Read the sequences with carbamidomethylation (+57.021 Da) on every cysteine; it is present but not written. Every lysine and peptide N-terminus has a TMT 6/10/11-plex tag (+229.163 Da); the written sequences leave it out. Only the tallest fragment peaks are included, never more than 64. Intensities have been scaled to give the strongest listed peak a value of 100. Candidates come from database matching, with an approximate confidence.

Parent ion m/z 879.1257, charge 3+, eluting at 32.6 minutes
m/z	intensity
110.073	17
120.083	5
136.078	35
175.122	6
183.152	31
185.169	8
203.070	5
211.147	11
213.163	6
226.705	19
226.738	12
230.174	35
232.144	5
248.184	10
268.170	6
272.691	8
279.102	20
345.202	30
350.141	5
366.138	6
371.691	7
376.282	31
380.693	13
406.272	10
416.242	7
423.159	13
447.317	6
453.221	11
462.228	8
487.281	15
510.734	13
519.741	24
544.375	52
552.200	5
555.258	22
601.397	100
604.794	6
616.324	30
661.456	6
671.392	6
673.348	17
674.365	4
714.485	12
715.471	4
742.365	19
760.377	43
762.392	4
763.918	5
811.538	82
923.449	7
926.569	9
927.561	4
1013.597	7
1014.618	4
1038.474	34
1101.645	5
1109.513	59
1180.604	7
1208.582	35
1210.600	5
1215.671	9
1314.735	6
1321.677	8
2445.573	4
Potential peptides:
  N[+0.9840]AAEGSYDAVIVDSSDPIGPAK: 90%
Molecular formula: C109[13C]8H185N25[15N]2O41
Calculated monoisotopic mass: 2634.3430 Da
Precursor error: +4.6 ppm
Share of listed intensity explained: 77%
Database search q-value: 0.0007
Stretches of unproven order: D13-S14
Peak labels: 601.40 (y4), 811.54 (y6), 1109.51 (b9), 544.38 (y3), 760.38 (b6), 136.08 (imm. Y), 230.17 (intact tag), 1208.58 (b10), 1038.47 (b8), 183.15 (int(PI-CO)), 376.28 (y1), 616.32 (b4), 345.20 (b1), 279.10 (int(YD)), 742.37 (b6-H2O), 673.35 (b5), 487.28 (b3), 423.16 (int(GSYD)), 714.49 (y5), 211.15 (int(PI)), 406.27 (y6++), 926.57 (y7), 1215.67 (y10), 185.17 (int(VI-CO)), 1321.68 (b11), 272.69 (y3++), 923.45 (b7), 416.24 (b2), 1013.60 (y8), 213.16 (int(VI)), 366.14 (int(SYD)), 1314.74 (y11), 447.32 (y2), 268.17 (int(PIG)), 350.14 (int(YDA)), 203.07 (int(DS)), 927.56 (y7 iso1)

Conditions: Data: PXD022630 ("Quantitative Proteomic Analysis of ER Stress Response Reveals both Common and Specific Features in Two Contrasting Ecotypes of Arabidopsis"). The sample material stems from Arabidopsis thaliana. Enzymatic digestion was performed using trypsin. Fragmentation by HCD; spectra measured on Q Exactive.